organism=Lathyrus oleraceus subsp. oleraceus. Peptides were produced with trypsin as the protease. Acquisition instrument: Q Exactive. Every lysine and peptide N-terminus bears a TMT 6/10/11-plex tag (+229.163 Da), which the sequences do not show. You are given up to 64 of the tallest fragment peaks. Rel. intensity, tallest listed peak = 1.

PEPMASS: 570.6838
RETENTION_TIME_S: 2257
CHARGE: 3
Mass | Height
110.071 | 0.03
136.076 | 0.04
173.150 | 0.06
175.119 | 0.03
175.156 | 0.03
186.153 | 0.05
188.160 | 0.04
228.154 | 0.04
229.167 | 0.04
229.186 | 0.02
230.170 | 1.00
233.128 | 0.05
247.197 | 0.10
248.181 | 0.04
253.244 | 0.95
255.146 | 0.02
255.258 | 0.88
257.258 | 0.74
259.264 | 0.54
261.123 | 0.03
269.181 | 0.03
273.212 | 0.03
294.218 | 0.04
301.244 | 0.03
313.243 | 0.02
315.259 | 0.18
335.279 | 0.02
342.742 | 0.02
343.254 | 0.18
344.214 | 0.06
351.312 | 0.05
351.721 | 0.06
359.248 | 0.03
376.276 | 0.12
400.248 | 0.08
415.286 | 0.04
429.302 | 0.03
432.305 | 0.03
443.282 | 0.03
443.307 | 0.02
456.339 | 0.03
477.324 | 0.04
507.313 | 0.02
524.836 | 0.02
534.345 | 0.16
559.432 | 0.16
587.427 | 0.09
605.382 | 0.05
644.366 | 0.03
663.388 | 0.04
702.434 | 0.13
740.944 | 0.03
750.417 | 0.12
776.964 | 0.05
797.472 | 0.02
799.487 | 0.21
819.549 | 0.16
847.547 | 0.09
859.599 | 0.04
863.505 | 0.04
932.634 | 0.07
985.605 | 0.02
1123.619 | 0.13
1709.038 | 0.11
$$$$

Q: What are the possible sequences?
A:
  KPYLSEGTK - near certain

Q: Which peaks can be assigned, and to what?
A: 376.276 is y1 | 477.324 is y2 | 534.345 is y3 | 663.388 is y4 | 750.417 is y5 | 863.505 is y6 | 1123.619 is y8 | 587.427 is b1 | 294.218 is b1(2+) | 342.742 is b2(2+) | 847.547 is b3 | 359.248 is y1-NH3 | 559.432 is a1 | 819.549 is a3 | 136.076 is Imm-Y | 230.170 is intact tag

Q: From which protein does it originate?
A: Universal stress protein (KIW84_043098, A0A9D4XHF0, Pisum sativum), residues 87 to 95.

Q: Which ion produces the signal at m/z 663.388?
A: m/z 663.388, ion y4, the last 4 residues (EGTK), charge 1+.

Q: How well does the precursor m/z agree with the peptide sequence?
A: Calculation gives m/z 570.6850, hence an error of -2.1 ppm.

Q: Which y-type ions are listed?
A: y1, y2, y3, y4, y5, y6 and y8.